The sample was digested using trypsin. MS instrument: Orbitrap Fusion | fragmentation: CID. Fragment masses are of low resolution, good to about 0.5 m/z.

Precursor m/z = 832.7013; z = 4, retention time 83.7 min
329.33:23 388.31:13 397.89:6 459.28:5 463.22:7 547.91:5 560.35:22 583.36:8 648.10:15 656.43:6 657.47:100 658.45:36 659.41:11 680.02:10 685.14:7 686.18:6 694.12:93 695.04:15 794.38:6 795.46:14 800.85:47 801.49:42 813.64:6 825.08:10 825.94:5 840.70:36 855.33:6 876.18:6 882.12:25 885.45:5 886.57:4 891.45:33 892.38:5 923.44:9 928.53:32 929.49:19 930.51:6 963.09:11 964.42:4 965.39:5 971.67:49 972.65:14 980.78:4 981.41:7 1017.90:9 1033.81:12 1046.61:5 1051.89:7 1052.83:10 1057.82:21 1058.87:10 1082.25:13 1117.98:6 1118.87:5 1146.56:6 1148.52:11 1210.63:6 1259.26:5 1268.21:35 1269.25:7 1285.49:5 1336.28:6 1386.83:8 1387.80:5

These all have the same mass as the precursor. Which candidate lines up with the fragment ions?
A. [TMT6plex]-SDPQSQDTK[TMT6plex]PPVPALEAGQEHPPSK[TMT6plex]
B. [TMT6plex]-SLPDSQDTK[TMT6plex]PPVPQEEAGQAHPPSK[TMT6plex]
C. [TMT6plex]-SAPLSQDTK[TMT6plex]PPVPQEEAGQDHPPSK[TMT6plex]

(C)

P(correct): 99%
Peak annotations:
* 329.33 = y(4) 2+
* 388.31 = b(2)
* 397.89 = y(5) 2+
* 463.22 = y(2)
* 547.91 = y(8) 2+
* 560.35 = y(3)
* 648.10 = y(10) 2+ or y(16) 3+
* 657.47 = y(4)
* 658.45 = y(4) iso1
* 694.12 = b(9) 2+
* 794.38 = y(5)
* 795.46 = b(6)-H2O
* 800.85 = y(18) 3+
* 813.64 = b(6)
* 825.08 = y(13) 2+
* 840.70 = b(12) 2+
* 882.12 = y(20) 3+
* 891.45 = b(21) 3+
* 928.53 = b(7)
* 929.49 = b(7) iso1
* 971.67 = y(16) 2+
* 1017.90 = b(15) 2+
* 1082.25 = b(16) 2+
* 1117.98 = b(17) 2+
* 1148.52 = y(9)-NH3
* 1336.28 = b(21) 2+
* 1386.83 = b(9)
* 1387.80 = b(9) iso1